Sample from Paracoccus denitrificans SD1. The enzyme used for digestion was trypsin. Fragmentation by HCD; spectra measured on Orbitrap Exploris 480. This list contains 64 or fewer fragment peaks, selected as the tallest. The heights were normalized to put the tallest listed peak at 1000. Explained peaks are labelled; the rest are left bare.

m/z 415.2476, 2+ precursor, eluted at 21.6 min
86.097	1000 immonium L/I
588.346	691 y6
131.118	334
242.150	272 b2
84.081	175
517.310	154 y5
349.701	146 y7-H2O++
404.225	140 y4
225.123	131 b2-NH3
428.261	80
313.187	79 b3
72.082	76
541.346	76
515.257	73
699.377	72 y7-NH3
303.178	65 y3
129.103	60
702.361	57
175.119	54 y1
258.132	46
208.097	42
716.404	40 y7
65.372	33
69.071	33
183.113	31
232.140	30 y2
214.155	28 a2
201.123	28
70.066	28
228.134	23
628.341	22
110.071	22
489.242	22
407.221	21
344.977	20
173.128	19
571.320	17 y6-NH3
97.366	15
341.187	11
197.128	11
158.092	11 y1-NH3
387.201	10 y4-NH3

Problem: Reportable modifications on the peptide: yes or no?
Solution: No.

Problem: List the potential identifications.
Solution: {"LQALTAGR": "confident"}

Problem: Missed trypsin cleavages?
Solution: Zero.

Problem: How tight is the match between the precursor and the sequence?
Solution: Compared with the calculated m/z (415.2482), the error amounts to -1.3 ppm.

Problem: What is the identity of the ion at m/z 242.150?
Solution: The ion b2 gives the peak at m/z 242.150; it corresponds to the first 2 residues (LQ), charge 1+.

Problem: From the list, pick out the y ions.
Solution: y1, y2, y3, y4, y5, y6 and y7.